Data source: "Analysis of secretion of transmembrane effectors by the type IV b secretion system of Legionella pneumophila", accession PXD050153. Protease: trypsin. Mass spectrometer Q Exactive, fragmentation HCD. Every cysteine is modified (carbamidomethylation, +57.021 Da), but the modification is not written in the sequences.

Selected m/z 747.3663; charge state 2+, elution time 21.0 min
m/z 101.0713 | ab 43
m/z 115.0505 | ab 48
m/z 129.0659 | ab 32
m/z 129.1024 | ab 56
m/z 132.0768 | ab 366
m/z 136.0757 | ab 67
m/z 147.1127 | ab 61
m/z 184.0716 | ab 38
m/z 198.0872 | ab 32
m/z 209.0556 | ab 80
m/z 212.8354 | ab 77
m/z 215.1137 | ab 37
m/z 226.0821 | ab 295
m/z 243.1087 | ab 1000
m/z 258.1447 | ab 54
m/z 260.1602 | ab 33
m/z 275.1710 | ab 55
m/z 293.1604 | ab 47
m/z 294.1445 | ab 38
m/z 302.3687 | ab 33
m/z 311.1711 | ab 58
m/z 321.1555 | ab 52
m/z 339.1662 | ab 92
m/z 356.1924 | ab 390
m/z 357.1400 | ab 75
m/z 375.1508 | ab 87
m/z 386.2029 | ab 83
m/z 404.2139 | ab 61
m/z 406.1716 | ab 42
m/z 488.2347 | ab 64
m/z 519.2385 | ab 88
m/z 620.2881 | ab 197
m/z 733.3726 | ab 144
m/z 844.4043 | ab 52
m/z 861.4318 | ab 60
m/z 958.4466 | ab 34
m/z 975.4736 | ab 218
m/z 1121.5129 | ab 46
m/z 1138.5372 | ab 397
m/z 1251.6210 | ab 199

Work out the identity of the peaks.
y1 +K: 147.1127
y2 +Q: 275.1710
y3 +E: 404.2139
y4 +N(deam): 519.2385
y5 +T: 620.2881
y6 +L: 733.3726
y7 +Q: 861.4318
y9 +YN: 1138.5372
y10 +I: 1251.6210
b2 +NQ: 243.1087
b3 +I: 356.1924
y1-H2O: 129.1024
y2-NH3: 258.1447
y3-H2O: 386.2029
y7-NH3: 844.4043
y9-NH3: 1121.5129
b2-NH3: 226.0821
b3-NH3: 339.1662
a2: 215.1137
int. YNQ: 406.1716
Imm-Q: 101.0713
Imm-Y: 136.0757

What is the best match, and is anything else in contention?
NQIYNQLTN(deam)EQK
Reliability: near certain, 99%